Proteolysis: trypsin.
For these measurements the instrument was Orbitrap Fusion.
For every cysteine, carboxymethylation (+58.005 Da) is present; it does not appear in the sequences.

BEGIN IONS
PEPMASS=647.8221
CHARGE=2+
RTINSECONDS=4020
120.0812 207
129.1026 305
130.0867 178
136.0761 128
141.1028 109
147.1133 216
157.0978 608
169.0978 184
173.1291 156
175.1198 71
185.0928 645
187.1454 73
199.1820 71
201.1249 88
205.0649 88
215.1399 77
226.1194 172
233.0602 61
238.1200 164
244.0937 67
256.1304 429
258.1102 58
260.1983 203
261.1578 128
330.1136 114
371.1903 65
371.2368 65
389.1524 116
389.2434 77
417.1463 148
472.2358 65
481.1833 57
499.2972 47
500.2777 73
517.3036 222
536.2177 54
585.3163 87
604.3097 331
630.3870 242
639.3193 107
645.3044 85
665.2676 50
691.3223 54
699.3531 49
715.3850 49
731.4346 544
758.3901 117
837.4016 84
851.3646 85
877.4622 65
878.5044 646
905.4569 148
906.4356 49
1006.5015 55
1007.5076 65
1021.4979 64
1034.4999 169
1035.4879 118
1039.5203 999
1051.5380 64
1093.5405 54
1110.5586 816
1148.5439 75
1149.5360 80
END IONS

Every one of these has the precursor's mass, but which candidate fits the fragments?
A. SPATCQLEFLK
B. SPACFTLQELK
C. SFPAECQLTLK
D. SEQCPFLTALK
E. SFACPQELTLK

B, peptide SPACFTLQELK. Matched b and y fragment ions: 8 for A, 15 for B, 4 for C, 4 for D and 5 for E.

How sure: 99%
Peak labels:
147.11: y1 +K
260.20: y2 +L
389.24: y3 +E
517.30: y4 +Q
630.39: y5 +L
731.43: y6 +T
878.50: y7 +F
1039.52: y8 +C
1110.56: y9 +A
604.31: y10++ +P
185.09: b2 +SP
256.13: b3 +A
417.15: b4 +C
665.27: b6 +FT
1148.54: b10
129.10: y1-H2O
130.09: y1-NH3
499.30: y4-H2O
500.28: y4-NH3
1093.54: y9-NH3
238.12: b3-H2O
157.10: a2
389.15: a4
639.32: parent-NH3++
141.10: int. PA-CO
169.10: int. PA
187.15: int. TL-CO
205.06: int. AC-CO
215.14: int. TL
233.06: int. AC
258.11: int. QE
330.11: int. PAC
120.08: Imm-F